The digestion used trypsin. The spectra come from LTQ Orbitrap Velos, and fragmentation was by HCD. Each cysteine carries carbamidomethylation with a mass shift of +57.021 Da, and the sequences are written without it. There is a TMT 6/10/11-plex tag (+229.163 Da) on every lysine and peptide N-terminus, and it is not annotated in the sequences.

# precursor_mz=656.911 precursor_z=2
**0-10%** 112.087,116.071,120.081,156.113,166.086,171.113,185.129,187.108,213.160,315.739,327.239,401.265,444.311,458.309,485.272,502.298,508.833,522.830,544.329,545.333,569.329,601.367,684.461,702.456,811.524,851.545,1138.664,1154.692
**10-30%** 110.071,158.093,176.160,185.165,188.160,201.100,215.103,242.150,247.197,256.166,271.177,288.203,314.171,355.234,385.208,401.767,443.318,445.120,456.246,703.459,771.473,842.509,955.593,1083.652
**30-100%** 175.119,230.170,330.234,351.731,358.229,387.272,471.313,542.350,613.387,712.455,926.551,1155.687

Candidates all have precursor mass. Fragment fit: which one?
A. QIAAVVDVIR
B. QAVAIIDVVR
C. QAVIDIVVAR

The answer is QIAAVVDVIR, option A.

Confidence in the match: 99%
Fragment assignments: immonium R-NH3 at 112.087; y1-NH3 at 158.093; int. AV at 171.113; y1 at 175.119; int. IA at 185.129; int. VI-CO at 185.165; int. VD-CO at 187.108; int. VI at 213.160; int. VD at 215.103; tag ion at 230.170; int. AAV at 242.150; int. IAA at 256.166; y2-NH3 at 271.177; y2 at 288.203; int. VVD at 314.171; a1 at 330.234; int. IAAV at 355.234; b1 at 358.229; int. AVVD at 385.208; y3 at 387.272; a2 at 443.318; b2 at 471.313; y4-NH3 at 485.272; y4 at 502.298; b3 at 542.350; y5 at 601.367; b4 at 613.387; a5 at 684.461; b5 at 712.455; y7 at 771.473; b6 at 811.524; y8 at 842.509; b7 at 926.551; y9 at 955.593